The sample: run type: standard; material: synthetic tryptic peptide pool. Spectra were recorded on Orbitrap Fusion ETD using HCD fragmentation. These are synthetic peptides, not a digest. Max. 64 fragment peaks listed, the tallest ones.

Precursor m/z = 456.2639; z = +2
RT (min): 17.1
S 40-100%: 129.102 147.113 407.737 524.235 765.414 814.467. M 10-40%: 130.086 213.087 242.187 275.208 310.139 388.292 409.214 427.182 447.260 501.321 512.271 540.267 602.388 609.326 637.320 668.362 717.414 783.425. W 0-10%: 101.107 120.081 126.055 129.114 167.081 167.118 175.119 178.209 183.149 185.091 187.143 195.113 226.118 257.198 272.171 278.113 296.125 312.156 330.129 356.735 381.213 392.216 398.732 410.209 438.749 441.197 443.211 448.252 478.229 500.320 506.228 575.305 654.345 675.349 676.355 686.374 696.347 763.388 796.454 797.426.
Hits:
- PPDVDLKK (very strong, 99%)
Elemental formula: C41H70N10O13; Mass error: +0.9 ppm; Bond coverage: 6 of 7; Observed mass: 910.513 Da; Cleavage: one end was not made by the enzyme; Order not fixed by the main ion series: V4-D5
Interpreted peaks: y7 = 814.467, y1-H2O = 129.102, b5 = 524.235, y7++ = 407.737, y1 = 147.113, b7 = 765.414, y3 = 388.292, y1-NH3 = 130.086, int PDVD = 427.182, b6 = 637.320, parent-H2O++ = 447.260, y6 = 717.414, int PDVDL = 540.267, a6 = 609.326, int PDVDLK = 668.362, y2 = 275.208, y5 = 602.388, int PD = 213.087, b3 = 310.139, int LK = 242.187, y7-H2O++ = 398.732, int PDV = 312.156, y7-H2O = 796.454, y2-H2O = 257.198, b2 = 195.113, int DVD = 330.129, b5-H2O = 506.228, int PD-CO = 185.091, K immonium = 101.107, int DVDL = 443.211, a2 = 167.118